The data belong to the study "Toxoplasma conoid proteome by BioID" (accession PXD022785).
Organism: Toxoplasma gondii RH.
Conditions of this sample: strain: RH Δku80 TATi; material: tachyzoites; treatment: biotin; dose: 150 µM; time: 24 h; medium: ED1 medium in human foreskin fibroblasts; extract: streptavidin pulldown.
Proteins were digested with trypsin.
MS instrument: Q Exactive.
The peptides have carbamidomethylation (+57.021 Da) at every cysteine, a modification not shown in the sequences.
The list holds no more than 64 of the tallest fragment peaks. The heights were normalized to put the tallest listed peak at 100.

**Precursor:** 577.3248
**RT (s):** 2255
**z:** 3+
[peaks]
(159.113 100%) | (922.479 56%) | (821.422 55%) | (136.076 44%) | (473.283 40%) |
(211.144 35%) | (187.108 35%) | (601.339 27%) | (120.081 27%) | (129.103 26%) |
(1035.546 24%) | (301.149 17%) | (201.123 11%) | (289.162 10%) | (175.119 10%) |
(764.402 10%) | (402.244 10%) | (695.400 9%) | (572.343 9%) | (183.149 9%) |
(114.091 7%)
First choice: SVNAPLLLTGYQALNR (confidence 99%)
Modifications: none
Mass error: +0.2 ppm
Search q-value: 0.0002
Protein's organism: Toxoplasma gondii
Neutral mass: 1728.953 Da
Order not shown by the fragments: S1-V2, A4-L7
What each peak is: 136.076 (Y immonium) | 159.113 (a_2) | 175.119 (y_1) | 183.149 (int PL-CO) | 187.108 (b_2) | 211.144 (int PL) | 289.162 (y_2) | 301.149 (b_3) | 402.244 (y_3) | 473.283 (y_4) | 601.339 (y_5) | 695.400 (b_7) | 764.402 (y_6) | 821.422 (y_7) | 922.479 (y_8) | 1035.546 (y_9)